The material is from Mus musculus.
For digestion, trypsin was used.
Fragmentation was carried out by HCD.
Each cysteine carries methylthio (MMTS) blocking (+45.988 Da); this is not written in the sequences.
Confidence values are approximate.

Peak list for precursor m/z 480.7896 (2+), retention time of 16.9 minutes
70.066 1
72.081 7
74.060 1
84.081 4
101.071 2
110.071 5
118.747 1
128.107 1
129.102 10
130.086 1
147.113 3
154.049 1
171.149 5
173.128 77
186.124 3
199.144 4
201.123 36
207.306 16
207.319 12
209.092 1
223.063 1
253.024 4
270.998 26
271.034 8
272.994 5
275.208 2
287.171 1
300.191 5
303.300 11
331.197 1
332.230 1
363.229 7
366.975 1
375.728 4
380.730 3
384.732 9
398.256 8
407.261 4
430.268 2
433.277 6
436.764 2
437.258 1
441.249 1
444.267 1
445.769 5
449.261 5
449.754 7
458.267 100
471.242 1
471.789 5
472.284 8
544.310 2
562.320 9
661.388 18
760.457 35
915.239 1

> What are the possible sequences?
* TVVVETGKK - firm, 99%

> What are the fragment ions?
y1 (147.113), y2 (275.208), y3 (332.230), y4 (433.277), y5 (562.320), y6 (661.388), y6^2 (331.197), y7 (760.457), y7^2 (380.730), y8^2 (430.268), b2 (201.123), b3 (300.191), y1-H2O (129.102), y1-NH3 (130.086), y5-H2O (544.310), a1 (74.060), a2 (173.128), prec-H2O^2 (471.789), internal-VV-CO (171.149), internal-GK (186.124), internal-VV (199.144), internal-TGK (287.171), V immonium (72.081), K-NH3 immonium (84.081)

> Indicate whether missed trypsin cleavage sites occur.
Yes: after K8 (1 in all).

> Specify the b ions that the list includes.
b2 and b3.

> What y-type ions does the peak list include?
y1, y2, y3, y4, y5, y6, y7 and y8.